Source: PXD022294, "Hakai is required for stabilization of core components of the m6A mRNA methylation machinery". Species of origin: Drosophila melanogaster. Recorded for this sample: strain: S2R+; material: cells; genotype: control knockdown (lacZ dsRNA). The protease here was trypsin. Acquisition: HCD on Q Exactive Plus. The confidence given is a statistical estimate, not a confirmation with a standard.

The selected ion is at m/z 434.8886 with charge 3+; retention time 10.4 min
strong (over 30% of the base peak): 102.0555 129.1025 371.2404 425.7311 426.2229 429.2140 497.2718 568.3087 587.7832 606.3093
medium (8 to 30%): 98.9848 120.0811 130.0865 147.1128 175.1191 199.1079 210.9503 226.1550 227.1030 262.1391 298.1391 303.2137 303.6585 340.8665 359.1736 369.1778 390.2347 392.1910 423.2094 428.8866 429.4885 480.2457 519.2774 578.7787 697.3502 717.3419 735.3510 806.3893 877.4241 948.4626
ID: KPEAAAESEKDK
Estimated confidence: confident
Modifications: none
Monoisotopic mass: 1301.6463 Da
Precursor error: -1.8 ppm
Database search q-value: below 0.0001
Measured neutral mass: 1301.644 Da
Residues whose order the peaks leave open: none
Ion assignments:
y1 +K: 147.11
y2 +D: 262.14
y3 +K: 390.23
y4 +E: 519.28
y5 +S: 606.31
y5^2: 303.66
y6 +E: 735.35
y7 +A: 806.39
y8 +A: 877.42
y9 +A: 948.46
y11^2 +PE: 587.78
y11^3: 392.19
b2 +KP: 226.16
b5 +EAA: 497.27
b6 +A: 568.31
b7 +E: 697.35
b11^2: 578.78
y1-H2O: 129.10
y1-NH3: 130.09
y6-H2O: 717.34
y6-H2O^2: 359.17
b5-NH3: 480.25
precursor-H2O^3: 428.89
precursor-NH3^3: 429.21
internal PE-CO: 199.11
internal PE: 227.10
internal PEA: 298.14
internal PEAA: 369.18
immonium E: 102.06